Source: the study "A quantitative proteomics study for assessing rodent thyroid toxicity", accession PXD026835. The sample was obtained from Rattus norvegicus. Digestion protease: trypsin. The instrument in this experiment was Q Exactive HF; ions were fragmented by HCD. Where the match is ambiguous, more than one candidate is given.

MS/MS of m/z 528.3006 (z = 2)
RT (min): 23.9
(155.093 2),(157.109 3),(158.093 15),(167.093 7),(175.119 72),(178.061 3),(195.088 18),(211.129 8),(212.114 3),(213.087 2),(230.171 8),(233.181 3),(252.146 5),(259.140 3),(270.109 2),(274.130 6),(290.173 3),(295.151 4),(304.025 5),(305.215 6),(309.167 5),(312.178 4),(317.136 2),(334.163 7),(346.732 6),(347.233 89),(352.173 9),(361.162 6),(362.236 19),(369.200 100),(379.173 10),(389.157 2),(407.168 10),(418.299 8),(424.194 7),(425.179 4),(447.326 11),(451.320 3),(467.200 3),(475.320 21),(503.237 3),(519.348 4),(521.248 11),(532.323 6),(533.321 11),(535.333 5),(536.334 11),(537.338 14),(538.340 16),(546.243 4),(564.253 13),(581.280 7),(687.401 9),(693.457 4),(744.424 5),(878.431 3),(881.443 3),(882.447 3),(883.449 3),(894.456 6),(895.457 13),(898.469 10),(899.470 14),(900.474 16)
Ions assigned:
369.200	y3
175.119	y1
475.320	b2
362.236	b1
195.088	GH internal
158.093	y1-NH3
564.253	y5-NH3
447.326	a2
407.168	PDGH internal
352.173	y3-NH3
687.401	b4
581.280	y5
167.093	GH-CO internal
305.215	cleaved tag
744.424	b5
312.178	y2
295.151	y2-NH3
157.109	y1-H2O
467.200	y4-NH3
270.109	PDG internal
213.087	PD internal
Hits:
1. [+304.2071]-GIPDGHR (98%)
Molecular formula: C39[13C]7H75N13[15N]2O13
Calculated mass: 1054.5844 Da
Precursor error: +2.1 ppm
Bonds covered: 5 of 6
Precursor neutral mass: 1054.587 Da